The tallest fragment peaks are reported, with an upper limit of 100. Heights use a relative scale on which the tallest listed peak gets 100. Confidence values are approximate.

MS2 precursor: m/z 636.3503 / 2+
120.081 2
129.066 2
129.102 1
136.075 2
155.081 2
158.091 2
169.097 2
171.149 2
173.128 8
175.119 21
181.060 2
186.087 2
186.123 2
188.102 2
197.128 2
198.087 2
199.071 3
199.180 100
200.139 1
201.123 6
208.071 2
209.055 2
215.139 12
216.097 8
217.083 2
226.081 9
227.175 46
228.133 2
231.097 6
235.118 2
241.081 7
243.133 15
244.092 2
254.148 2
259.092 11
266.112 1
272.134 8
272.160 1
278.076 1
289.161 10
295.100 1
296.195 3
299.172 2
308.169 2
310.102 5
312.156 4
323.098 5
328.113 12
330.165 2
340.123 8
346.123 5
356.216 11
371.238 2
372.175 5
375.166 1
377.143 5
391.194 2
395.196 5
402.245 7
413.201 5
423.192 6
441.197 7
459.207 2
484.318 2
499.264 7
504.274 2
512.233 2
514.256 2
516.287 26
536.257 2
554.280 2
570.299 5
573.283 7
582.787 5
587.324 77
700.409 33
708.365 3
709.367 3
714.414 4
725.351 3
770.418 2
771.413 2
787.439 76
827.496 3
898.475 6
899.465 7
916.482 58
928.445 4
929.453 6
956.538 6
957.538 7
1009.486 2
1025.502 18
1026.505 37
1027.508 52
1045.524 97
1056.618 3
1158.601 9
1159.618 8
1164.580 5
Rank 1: LLEESIANLNR
Confidence: confident, 99%
Mods: none | Calculated mass: 1270.6881 Da | Mass error: -1.6 ppm | Share of listed intensity explained: 75% | Taxon: Homo sapiens | Measured neutral mass: 1270.686 Da
Fragment matches: y1 +R (175.119); y2 +N (289.161); y3 +L (402.245); y4 +N (516.287); y5 +A (587.324); y6 +I (700.409); y7 +S (787.439); y8 +E (916.482); y9 +E (1045.524); y10 +L (1158.601); b2 +LL (227.175); b3 +E (356.216); y1-NH3 (158.091); y2-NH3 (272.134); y4-NH3 (499.264); y5-NH3 (570.299); y7-NH3 (770.418); y8-H2O (898.475); y9-H2O (1027.508); y9-H2O^2 (514.256); b5-H2O (554.280); a2 (199.180); int. SI-CO (173.128); int. AN (186.087); int. ES-H2O (199.071); int. NL-CO (200.139); int. SI (201.123); int. LE-CO (215.139); int. ES (217.083); int. NL (228.133); int. EE-CO (231.097); int. EE-H2O (241.081); int. LE (243.133); int. SIA-H2O (254.148); int. EE (259.092); int. SIA (272.160); int. IAN (299.172); int. ESI-H2O (312.156); int. EES-H2O (328.113); int. ESI (330.165); int. EES (346.123); int. LEE (372.175); int. LEES (459.207)

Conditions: The biological material was derived from Homo sapiens. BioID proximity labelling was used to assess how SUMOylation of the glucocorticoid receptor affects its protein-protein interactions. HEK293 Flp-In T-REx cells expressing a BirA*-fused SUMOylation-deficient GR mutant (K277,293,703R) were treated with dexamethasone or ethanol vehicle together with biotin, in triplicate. Sample details: strain: Flp-In 293 T-REx; material: cells; genotype: BirA*-GR3KR SUMOylation-deficient glucocorticoid receptor (K277,293,703R), tetracycline-inducible; treatment: dexamethasone; time: 6 h; extract: Strep-Tactin biotin pull-down. Digestion of the proteins employed trypsin. Run on LTQ Orbitrap Elite, fragmented with HCD.